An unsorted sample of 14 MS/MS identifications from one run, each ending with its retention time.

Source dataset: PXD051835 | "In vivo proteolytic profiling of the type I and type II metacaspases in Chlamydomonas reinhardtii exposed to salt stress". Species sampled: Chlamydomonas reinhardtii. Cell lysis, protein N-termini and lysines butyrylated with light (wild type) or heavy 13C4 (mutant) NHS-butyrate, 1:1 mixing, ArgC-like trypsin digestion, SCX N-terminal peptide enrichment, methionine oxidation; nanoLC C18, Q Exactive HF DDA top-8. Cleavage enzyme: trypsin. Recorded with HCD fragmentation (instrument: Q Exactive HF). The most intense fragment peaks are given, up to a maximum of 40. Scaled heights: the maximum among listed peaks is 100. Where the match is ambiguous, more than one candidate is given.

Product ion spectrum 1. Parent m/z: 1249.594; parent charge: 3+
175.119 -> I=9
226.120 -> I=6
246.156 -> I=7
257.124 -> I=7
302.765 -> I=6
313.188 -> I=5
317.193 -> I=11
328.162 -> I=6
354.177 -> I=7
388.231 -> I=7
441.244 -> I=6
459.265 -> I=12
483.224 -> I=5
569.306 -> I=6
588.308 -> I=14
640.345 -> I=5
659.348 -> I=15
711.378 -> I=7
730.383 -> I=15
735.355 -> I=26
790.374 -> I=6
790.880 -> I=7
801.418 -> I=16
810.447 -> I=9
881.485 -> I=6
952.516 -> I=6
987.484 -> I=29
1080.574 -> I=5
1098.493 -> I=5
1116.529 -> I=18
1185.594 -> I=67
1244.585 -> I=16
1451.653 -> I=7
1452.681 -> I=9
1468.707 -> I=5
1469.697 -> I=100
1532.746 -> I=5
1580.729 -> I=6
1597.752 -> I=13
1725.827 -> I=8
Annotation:
y1+ 175.119
internal QP 226.120
y2+ 246.156
internal QQ 257.124
b3+ 313.188
y3+ 317.193
internal QAQ 328.162
internal QQP 354.177
y4+ 388.231
b4+ 441.244
y5+ 459.265
b5+ 569.306
y6+ 588.308
b6+ 640.345
y7+ 659.348
b7+ 711.378
y8+ 730.383
y15++ 735.355
y16-H2O++ 790.374
y16-NH3++ 790.880
y9+ 801.418
b8+ 810.447
b9+ 881.485
b10+ 952.516
y11+ 987.484
b12+ 1080.574
y12+ 1116.529
y13+ 1244.585
y15+ 1469.697
y16-NH3+ 1580.729
y16+ 1597.752
y17+ 1725.827
Top candidate: LQAQQAAVAAGAADGEAGNQAQQQPQQEGEAAAEAAAAR (secure)
Elution time: 96.2 minutes

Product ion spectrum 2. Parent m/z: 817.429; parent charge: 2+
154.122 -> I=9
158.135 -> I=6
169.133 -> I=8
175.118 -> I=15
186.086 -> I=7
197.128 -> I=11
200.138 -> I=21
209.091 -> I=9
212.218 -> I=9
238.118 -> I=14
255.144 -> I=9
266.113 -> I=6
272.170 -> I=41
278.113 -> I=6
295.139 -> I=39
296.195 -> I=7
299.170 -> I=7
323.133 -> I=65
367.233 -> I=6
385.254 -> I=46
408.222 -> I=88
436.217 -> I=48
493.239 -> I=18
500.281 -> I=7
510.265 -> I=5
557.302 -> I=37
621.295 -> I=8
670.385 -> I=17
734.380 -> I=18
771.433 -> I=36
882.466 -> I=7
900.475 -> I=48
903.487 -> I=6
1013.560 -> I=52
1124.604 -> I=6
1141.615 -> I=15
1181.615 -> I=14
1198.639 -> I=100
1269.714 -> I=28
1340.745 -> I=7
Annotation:
y1+ 175.118
internal GQ 186.086
b2+ 209.091
a3+ 238.118
y2-NH3+ 255.144
b3+ 266.113
y2+ 272.170
a4+ 295.139
internal IGQ 299.170
b4+ 323.133
y3+ 385.254
a5+ 408.222
b5+ 436.217
b6+ 493.239
y4+ 500.281
internal PGGIGQ 510.265
y5+ 557.302
b7+ 621.295
y6+ 670.385
b8+ 734.380
y7+ 771.433
y8-H2O+ 882.466
y8+ 900.475
y9+ 1013.560
y10+ 1141.615
y11-NH3+ 1181.615
y11+ 1198.639
Top candidate: [Gln->pyro-Glu]-QPGGIGQLETLGDLPR (secure)
Elution time: 161.6 minutes

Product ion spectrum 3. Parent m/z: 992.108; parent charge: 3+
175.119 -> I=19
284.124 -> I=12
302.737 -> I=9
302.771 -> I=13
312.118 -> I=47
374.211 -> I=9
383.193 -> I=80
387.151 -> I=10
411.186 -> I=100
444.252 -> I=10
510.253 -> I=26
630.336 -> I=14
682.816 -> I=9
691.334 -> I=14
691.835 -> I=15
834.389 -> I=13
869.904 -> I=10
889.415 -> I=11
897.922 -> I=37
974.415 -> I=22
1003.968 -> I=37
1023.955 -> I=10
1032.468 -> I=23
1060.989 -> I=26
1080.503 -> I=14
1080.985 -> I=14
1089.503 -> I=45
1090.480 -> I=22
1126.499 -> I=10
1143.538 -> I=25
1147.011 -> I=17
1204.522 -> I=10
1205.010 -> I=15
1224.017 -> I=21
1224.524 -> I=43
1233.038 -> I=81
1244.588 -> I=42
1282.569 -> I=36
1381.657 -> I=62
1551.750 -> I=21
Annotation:
y1+ 175.119
a3+ 284.124
b3+ 312.118
y3+ 374.211
a4+ 383.193
internal VGDD 387.151
b4+ 411.186
b5+ 510.253
y5+ 630.336
y11-NH3++ 682.816
y11++ 691.334
y11++ M+1 691.835
y16-NH3++ 889.415
y16++ 897.922
y18++ 1003.968
y19-NH3++ 1023.955
y19++ 1032.468
y20++ 1060.989
y21-H2O++ 1080.503
y21-NH3++ 1080.985
y21++ 1089.503
y9+ 1143.538
y22++ 1147.011
y23++ 1204.522
y24-H2O++ 1224.017
y24-NH3++ 1224.524
y24++ 1233.038
y10+ 1244.588
y25++ 1282.569
y11+ 1381.657
y13+ 1551.750
Top candidate: [Gln->pyro-Glu]-QEAVVGDDGGGPDGADAVHTEQQQQQQAR (secure)
Elution time: 74.8 minutes

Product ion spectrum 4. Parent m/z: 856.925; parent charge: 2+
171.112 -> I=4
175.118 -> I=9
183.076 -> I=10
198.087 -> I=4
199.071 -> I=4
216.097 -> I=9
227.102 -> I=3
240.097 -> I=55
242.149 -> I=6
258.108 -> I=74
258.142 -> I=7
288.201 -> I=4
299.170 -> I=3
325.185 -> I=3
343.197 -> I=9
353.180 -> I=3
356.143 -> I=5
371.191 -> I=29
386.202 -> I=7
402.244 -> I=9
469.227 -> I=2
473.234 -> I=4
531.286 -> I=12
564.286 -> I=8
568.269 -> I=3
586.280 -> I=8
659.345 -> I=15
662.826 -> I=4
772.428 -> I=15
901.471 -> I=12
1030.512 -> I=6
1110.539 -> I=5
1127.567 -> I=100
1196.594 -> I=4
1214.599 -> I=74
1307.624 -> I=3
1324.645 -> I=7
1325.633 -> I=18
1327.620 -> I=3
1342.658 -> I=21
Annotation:
internal GL 171.112
y1+ 175.118
b2-H2O+ 183.076
internal QS-H2O 198.087
internal QS 216.097
internal PE 227.102
b3-H2O+ 240.097
internal LQ 242.149
b3+ 258.108
internal SGL 258.142
y2+ 288.201
internal GLQ 299.170
a4+ 343.197
b4-H2O+ 353.180
internal PEE 356.143
b4+ 371.191
internal SGLQ 386.202
y3+ 402.244
internal PEEL 469.227
y4+ 531.286
y9++ 564.286
b6-H2O+ 568.269
b6+ 586.280
y5+ 659.345
y11-H2O++ 662.826
y6+ 772.428
y7+ 901.471
y8+ 1030.512
y9-NH3+ 1110.539
y9+ 1127.567
y10-H2O+ 1196.594
y10+ 1214.599
y11-H2O+ 1324.645
y11-NH3+ 1325.633
y11+ 1342.658
Top candidate: [Acetyl]-ASGLQSPEELQENLR (secure)
Elution time: 120.6 minutes

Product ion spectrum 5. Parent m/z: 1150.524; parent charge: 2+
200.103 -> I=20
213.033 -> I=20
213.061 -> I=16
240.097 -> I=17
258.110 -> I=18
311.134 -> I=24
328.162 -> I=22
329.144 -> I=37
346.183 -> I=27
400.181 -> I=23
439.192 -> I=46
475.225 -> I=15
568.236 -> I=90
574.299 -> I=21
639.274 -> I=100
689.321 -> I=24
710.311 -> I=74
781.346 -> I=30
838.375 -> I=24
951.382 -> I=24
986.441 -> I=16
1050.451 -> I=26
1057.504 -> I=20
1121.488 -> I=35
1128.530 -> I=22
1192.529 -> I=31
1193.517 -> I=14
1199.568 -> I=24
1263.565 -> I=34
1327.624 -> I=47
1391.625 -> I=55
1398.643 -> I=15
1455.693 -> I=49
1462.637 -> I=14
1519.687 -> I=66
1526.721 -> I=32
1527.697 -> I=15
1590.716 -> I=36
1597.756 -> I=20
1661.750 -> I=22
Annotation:
internal QA 200.103
b2+ 240.097
internal QE 258.110
b3+ 311.134
internal QAQ 328.162
internal AQE 329.144
y4+ 346.183
internal AQEA 400.181
b4+ 439.192
y5+ 475.225
b5+ 568.236
y6+ 574.299
b6+ 639.274
y7+ 689.321
b7+ 710.311
b8+ 781.346
b9+ 838.375
y9+ 951.382
y22-H2O++ 986.441
y10+ 1050.451
y11+ 1121.488
y12-CH4SO+ 1128.530
y12+ 1192.529
y13-CH4SO+ 1199.568
y13+ 1263.565
y15-CH4SO+ 1327.624
y15+ 1391.625
y17+ 1519.687
y18-CH4SO+ 1526.721
y18+ 1590.716
y19-CH4SO+ 1597.756
y19+ 1661.750
Top candidate: [Gln->pyro-Glu]-QQAQEAAAGAGAAAAVM[Oxidation]DDVEGGGR (secure)
Elution time: 109.8 minutes

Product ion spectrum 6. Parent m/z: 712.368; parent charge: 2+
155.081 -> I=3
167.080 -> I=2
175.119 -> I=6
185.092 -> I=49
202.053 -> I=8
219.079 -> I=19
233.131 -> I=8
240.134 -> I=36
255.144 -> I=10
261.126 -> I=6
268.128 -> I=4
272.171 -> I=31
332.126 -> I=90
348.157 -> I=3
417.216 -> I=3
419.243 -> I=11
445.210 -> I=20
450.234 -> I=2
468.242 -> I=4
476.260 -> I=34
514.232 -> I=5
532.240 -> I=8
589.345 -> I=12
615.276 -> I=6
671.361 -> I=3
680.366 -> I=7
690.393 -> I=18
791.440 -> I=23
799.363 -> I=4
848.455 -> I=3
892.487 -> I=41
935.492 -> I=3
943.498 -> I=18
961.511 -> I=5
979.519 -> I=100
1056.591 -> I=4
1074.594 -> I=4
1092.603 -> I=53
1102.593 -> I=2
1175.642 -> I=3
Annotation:
b2-H2O+ 167.080
y1+ 175.119
b2+ 185.092
internal AM[Oxidation] 219.079
internal M[Oxidation]L-CO 233.131
y2-NH3+ 255.144
internal M[Oxidation]L 261.126
b3-CH4SO+ 268.128
y2+ 272.171
b3+ 332.126
internal M[Oxidation]LS 348.157
a4+ 417.216
y3+ 419.243
b4+ 445.210
b5-CH4SO+ 468.242
y4+ 476.260
b5-H2O+ 514.232
b5+ 532.240
y5+ 589.345
b6-H2O+ 615.276
precursor-CH4SO++ 680.366
y6+ 690.393
y7+ 791.440
y8+ 892.487
y9-H2O+ 961.511
y9+ 979.519
y10-H2O+ 1074.594
y10+ 1092.603
y11-CH4SO+ 1175.642
Top candidate: [Acetyl]-AAM[Oxidation]LSTTTIGFPR (secure)
Elution time: 139.2 minutes

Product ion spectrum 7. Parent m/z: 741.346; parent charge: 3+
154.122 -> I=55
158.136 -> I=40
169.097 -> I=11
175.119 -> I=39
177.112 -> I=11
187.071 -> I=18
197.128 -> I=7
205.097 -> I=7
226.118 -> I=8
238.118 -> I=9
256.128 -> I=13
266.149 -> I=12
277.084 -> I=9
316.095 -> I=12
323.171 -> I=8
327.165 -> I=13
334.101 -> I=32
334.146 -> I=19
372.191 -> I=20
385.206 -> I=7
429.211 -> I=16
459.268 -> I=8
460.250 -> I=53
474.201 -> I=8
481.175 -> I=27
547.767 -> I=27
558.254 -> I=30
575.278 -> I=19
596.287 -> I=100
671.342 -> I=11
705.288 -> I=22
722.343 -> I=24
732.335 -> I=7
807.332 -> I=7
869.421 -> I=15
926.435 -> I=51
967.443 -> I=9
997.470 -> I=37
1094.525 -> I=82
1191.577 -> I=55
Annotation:
internal AP 169.097
y1+ 175.119
internal GE 187.071
a2+ 197.128
internal FG 205.097
internal PAG 226.118
internal PSA-H2O 238.118
internal PSA 256.128
internal APP 266.149
internal EM[Oxidation] 277.084
internal PPAG 323.171
internal PSAA 327.165
b3+ 372.191
b4+ 429.211
y4+ 460.250
internal FGEM[Oxidation] 481.175
y10++ 547.767
b5+ 558.254
y5+ 575.278
y11++ 596.287
b6+ 705.288
y6+ 722.343
y7+ 869.421
y8+ 926.435
y9+ 997.470
y10+ 1094.525
y11+ 1191.577
Top candidate: [Gln->pyro-Glu]-QLFGEM[Oxidation]PSAAPPAGFFDGVER (secure)
Elution time: 174.0 minutes

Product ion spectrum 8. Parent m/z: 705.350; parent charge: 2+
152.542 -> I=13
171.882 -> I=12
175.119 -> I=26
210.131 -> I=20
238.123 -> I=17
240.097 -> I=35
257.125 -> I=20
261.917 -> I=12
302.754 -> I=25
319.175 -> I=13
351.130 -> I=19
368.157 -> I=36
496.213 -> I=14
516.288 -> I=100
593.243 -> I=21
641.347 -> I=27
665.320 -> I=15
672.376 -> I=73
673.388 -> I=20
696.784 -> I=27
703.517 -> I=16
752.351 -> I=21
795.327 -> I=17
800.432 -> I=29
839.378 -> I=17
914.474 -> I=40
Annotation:
y1+ 175.119
b2+ 240.097
internal QQ 257.125
b3-NH3+ 351.130
b3+ 368.157
b4+ 496.213
y6+ 516.288
y8+ 672.376
b7+ 795.327
y9+ 800.432
y10+ 914.474
Top candidate: [Gln->pyro-Glu]-QQQQNQGVGGGGLR (secure)
Elution time: 44.8 minutes

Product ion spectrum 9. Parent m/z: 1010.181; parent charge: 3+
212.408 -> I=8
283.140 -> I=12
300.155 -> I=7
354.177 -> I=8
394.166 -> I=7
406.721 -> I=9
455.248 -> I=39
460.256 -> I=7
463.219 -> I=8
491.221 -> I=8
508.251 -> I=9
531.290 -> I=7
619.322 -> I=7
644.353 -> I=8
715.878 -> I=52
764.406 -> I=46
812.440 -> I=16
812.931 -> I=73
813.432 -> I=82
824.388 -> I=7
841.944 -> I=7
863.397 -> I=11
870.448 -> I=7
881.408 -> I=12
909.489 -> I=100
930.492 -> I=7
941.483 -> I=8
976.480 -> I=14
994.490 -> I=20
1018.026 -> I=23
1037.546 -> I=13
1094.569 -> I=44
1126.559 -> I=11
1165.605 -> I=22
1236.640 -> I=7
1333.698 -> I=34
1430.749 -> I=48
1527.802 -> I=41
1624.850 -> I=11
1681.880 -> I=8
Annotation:
internal PAN 283.140
b3+ 300.155
internal PANA 354.177
y8++ 406.721
y9++ 455.248
internal PPPPA 460.256
b4+ 463.219
internal PANAGP 508.251
internal PPPPAA 531.290
y6+ 644.353
y16++ 715.878
y17++ 764.406
y8+ 812.440
y18++ 812.931
y18++ M+1 813.432
b7+ 824.388
b8-H2O+ 863.397
b8+ 881.408
y9+ 909.489
b9-CH4SO+ 930.492
b9-H2O+ 976.480
b9+ 994.490
y23++ 1018.026
y11+ 1037.546
y12+ 1094.569
y13+ 1165.605
y14+ 1236.640
y15+ 1333.698
y16+ 1430.749
y17+ 1527.802
y18+ 1624.850
y19+ 1681.880
Top candidate: AVEYLM[Oxidation]TGIPANAGPPPPAAGGAPPAAAQAQR (secure)
Elution time: 117.9 minutes

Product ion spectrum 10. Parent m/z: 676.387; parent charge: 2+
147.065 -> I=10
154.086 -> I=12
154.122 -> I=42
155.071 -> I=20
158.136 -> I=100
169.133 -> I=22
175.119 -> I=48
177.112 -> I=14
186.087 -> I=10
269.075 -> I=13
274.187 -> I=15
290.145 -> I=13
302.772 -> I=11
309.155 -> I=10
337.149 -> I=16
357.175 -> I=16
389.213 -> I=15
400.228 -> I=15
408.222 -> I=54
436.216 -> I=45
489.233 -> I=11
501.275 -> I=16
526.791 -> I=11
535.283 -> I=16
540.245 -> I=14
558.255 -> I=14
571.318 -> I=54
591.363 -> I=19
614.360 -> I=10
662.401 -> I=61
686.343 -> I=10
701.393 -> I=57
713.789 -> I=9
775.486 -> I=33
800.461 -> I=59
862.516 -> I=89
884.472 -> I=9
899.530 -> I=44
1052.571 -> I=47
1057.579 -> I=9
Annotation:
y1+ 175.119
b2+ 186.087
b4-NH3+ 337.149
y3+ 400.228
b5-NH3+ 436.216
y4+ 501.275
b6-NH3+ 535.283
y5+ 614.360
y6+ 701.393
y7+ 800.461
y8+ 899.530
Top candidate: QGAPVVVSLTPQR (secure)
Elution time: 121.5 minutes

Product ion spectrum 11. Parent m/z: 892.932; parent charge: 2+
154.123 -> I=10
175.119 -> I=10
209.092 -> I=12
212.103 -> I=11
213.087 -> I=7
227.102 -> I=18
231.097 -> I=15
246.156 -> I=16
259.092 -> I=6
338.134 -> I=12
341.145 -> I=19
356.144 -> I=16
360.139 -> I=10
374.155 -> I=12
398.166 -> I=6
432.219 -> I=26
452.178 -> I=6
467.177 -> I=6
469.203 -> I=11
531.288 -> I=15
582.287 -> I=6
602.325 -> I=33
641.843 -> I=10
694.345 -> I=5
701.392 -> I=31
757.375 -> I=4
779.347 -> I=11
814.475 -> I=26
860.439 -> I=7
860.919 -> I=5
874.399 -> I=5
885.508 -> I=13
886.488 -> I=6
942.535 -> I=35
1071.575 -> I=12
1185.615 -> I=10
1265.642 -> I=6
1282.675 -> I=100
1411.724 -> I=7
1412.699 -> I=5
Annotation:
y1+ 175.119
internal PN 212.103
internal TE-H2O 213.087
b2-H2O+ 227.102
internal TE 231.097
y2+ 246.156
internal EE 259.092
internal EPN 341.145
b3-H2O+ 356.144
internal TEE 360.139
b3+ 374.155
internal PNEG 398.166
y4+ 432.219
internal PNEGA 469.203
y5+ 531.288
internal PNEGAI 582.287
y6+ 602.325
y13++ 641.843
y7+ 701.392
y8+ 814.475
y9+ 885.508
y10+ 942.535
y11+ 1071.575
y12+ 1185.615
y13-NH3+ 1265.642
y13+ 1282.675
y14+ 1411.724
Top candidate: [Acetyl]-TTEEPNEGAIVAVGEAR (secure)
Elution time: 108.2 minutes

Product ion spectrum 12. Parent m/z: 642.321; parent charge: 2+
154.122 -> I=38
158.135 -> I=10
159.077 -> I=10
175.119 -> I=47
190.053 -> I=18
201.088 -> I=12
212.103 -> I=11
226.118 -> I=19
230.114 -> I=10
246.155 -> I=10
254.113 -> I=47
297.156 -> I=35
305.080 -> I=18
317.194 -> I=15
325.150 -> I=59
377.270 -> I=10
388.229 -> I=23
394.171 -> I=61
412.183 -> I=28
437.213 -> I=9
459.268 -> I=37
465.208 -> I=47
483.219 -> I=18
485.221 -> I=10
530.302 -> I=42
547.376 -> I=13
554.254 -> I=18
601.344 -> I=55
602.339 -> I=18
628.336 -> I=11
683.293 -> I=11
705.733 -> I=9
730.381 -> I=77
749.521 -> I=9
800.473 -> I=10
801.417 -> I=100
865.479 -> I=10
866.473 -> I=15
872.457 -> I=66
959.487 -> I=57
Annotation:
internal AS 159.077
y1+ 175.119
internal AE 201.088
internal AAS-H2O 212.103
a3+ 226.118
internal AAS 230.114
y2+ 246.155
b3+ 254.113
a4+ 297.156
y3+ 317.194
b4+ 325.150
y4+ 388.229
b5-H2O+ 394.171
b5+ 412.183
y5+ 459.268
b6-H2O+ 465.208
b6+ 483.219
y6+ 530.302
b7+ 554.254
y7+ 601.344
b8+ 683.293
y8+ 730.381
y9+ 801.417
y10+ 872.457
y11+ 959.487
Top candidate: [Gln->pyro-Glu]-QAAASAAEAAAAAAR (secure)
Elution time: 95.4 minutes

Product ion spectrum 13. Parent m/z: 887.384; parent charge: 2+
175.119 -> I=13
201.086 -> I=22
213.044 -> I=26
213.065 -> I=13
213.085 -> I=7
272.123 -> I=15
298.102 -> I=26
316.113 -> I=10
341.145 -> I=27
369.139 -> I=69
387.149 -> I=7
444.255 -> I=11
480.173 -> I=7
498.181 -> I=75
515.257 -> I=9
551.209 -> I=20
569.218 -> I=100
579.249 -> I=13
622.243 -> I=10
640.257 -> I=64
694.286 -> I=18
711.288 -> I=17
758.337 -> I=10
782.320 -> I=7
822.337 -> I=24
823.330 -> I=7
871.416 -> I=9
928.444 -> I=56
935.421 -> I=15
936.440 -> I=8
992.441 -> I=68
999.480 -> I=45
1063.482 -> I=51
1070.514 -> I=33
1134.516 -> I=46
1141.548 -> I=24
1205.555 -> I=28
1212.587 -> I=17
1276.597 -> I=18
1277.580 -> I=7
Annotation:
y1+ 175.119
internal AE 201.086
internal AEA 272.123
b3+ 298.102
internal DAE 316.113
a4+ 341.145
b4+ 369.139
internal ADAE 387.149
b5-H2O+ 480.173
b5+ 498.181
y4-CH4SO+ 515.257
b6-H2O+ 551.209
b6+ 569.218
y4+ 579.249
b7-H2O+ 622.243
b7+ 640.257
y5+ 694.286
b8+ 711.288
y6-CH4SO+ 758.337
b9+ 782.320
y6+ 822.337
y8-CH4SO+ 928.444
y7+ 935.421
y8+ 992.441
y9-CH4SO+ 999.480
y9+ 1063.482
y10-CH4SO+ 1070.514
y10+ 1134.516
y11-CH4SO+ 1141.548
y11+ 1205.555
y12-CH4SO+ 1212.587
y12+ 1276.597
Top candidate: [Gln->pyro-Glu]-QADAEAAAAGLQDEM[Oxidation]QR (secure)
Elution time: 86.9 minutes

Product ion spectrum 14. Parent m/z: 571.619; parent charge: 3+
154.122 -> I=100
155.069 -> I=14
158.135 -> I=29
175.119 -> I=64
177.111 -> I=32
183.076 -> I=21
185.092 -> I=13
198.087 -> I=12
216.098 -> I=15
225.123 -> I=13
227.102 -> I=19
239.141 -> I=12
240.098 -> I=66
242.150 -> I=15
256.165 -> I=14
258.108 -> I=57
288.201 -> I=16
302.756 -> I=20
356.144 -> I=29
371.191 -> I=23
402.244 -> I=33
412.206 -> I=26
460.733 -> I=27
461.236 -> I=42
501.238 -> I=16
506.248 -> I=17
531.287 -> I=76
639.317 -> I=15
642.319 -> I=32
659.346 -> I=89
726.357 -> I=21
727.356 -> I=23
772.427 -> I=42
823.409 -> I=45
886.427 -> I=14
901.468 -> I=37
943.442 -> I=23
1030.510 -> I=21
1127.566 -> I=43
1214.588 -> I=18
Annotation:
y1+ 175.119
b2-H2O+ 183.076
internal SP 185.092
internal QS-H2O 198.087
internal QS 216.098
internal PE 227.102
b3-H2O+ 240.098
internal LQ 242.150
b3+ 258.108
y2+ 288.201
internal PEE 356.144
b4+ 371.191
y3+ 402.244
y4+ 531.287
y5-NH3+ 642.319
y5+ 659.346
y6+ 772.427
y7+ 901.468
y8+ 1030.510
y9+ 1127.566
y10+ 1214.588
Top candidate: [Acetyl]-ASGLQSPEELQENLR (secure)
Elution time: 120.6 minutes